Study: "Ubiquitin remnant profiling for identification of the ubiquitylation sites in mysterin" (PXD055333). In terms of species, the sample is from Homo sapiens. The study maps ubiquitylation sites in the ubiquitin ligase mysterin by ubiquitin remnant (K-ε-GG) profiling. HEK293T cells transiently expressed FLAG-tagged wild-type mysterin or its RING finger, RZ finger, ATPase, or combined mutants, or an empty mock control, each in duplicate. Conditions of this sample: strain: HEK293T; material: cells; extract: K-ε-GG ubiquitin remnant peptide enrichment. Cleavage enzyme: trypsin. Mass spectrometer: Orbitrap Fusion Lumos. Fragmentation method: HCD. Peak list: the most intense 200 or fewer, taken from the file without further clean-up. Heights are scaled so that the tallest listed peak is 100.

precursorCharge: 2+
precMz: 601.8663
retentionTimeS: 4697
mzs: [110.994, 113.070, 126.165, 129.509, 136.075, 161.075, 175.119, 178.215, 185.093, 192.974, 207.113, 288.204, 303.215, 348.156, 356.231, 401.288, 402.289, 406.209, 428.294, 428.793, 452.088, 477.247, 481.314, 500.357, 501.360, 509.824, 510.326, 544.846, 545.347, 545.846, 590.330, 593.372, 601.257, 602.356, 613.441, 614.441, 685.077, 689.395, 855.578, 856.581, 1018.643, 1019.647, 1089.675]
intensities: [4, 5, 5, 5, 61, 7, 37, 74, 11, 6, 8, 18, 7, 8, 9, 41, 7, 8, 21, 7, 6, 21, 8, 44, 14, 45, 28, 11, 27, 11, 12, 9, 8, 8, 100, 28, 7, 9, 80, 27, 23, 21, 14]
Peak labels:
175.119  y1
288.204  y2
401.288  y3
500.357  y4
613.441  y5
855.578  y6
428.294  y6^2+
1018.643  y7
509.824  y7^2+
1089.675  y8
545.347  y8^2+
185.093  b2
348.156  b3
356.231  int(K[GG]L)
406.209  int(YK[GG])
477.247  int(AYK[GG])
590.330  int(AYK[GG]L)
136.075  imm(Y)
402.289  y3 M+1
428.793  y6^2+ M+1
501.360  y4 M+1
510.326  y7^2+ M+1
545.846  y8^2+ M+1
614.441  y5 M+1
856.581  y6 M+1
1019.647  y7 M+1
Leading candidate: [Acetyl]-AAYK[GG]LVLIR [99%]
Mods: acetylation on the N-terminus and a diglycine remnant of ubiquitin on K4 | Intensity explained: 79% | Observed mass: 1201.718 Da | Order not shown by the fragments: none